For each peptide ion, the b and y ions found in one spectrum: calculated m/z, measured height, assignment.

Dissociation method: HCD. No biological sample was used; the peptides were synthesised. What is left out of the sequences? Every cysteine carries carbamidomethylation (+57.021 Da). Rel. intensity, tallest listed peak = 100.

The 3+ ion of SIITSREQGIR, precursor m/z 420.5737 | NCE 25
175.1190 / 1.6 "y1";
201.1234 / 9.8 "b2";
314.2074 / 0.4 "b3";
345.2245 / 0.2 "y3";
379.7170 / 0.4 "y6(2+)";
423.2330 / 4.8 "y7(2+)";
473.2831 / 0.7 "y4";
473.7569 / 29.1 "y8(2+)";
530.2989 / 100.0 "y9(2+)";
586.8409 / 0.7 "y10(2+)"

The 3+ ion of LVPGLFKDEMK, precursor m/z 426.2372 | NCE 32
147.1128 / 52.3 "y1";
213.1598 / 39.8 "b2";
278.1533 / 51.4 "y2";
325.6625 / 1.1 "y5(2+)";
399.1967 / 10.1 "y6(2+)";
407.1959 / 15.7 "y3";
455.7388 / 7.9 "y7(2+)";
484.2495 / 34.4 "y8(2+)";
522.2228 / 35.3 "y4";
532.7759 / 100.0 "y9(2+)";
582.3101 / 2.4 "y10(2+)";
650.3178 / 32.0 "y5";
797.3862 / 52.8 "y6";
910.4703 / 18.1 "y7";
967.4918 / 51.2 "y8";
1064.5444 / 1.4 "y9"

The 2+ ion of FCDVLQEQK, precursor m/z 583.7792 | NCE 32
147.1128 / 10.4 "y1";
275.1714 / 17.9 "y2";
308.1064 / 35.6 "b2";
404.2140 / 17.4 "y3";
423.1333 / 43.6 "b3";
510.2449 / 7.8 "y8(2+)";
522.2017 / 8.2 "b4";
532.2725 / 25.0 "y4";
635.2858 / 2.5 "b5";
645.3566 / 55.7 "y5";
744.4250 / 32.9 "y6";
763.3444 / 0.7 "b6";
859.4520 / 100.0 "y7";
1019.4826 / 34.6 "y8"